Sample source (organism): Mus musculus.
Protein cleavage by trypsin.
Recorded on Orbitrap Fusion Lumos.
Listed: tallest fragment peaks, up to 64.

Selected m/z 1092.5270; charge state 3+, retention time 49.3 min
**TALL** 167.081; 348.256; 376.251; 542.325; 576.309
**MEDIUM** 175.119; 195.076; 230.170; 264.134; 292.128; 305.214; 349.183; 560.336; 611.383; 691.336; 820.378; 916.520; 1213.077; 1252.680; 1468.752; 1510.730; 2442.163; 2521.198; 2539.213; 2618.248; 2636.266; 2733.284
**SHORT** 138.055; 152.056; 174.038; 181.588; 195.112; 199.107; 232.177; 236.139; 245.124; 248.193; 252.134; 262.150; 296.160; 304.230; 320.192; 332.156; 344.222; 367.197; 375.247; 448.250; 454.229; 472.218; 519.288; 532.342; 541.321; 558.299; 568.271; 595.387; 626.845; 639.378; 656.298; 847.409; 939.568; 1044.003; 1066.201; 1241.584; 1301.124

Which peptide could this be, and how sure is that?
(+304.21)-APS(+79.97)PPPTASNSSNSQSEK(+304.21)EDGAVSSR, probability 95%

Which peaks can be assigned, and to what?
{"175.119": "y1", "262.150": "y2", "349.183": "y3", "448.250": "y4", "519.288": "y5", "576.309": "y6", "691.336": "y7", "820.378": "y8", "1252.680": "y9", "626.845": "y9^2+", "1468.752": "y11", "2442.163": "y21", "2539.213": "y22", "2636.266": "y23", "376.251": "b1", "245.124": "y2-NH3", "332.156": "y3-NH3", "558.299": "y6-H2O", "1213.077": "y21-NH3^2+", "2521.198": "y22-H2O", "2618.248": "y23-H2O", "542.325": "b3-H3PO4", "639.378": "b4-H3PO4", "348.256": "a1", "195.112": "internal PP", "199.107": "internal PT", "296.160": "internal PPT", "367.197": "internal PPTA", "454.229": "internal PPTAS", "568.271": "internal PPTASN", "305.214": "intact tag"}

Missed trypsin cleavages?
No cut occurred after K18, so the count is 1.

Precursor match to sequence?
Theory gives m/z 1092.5273; the error is then -0.3 ppm.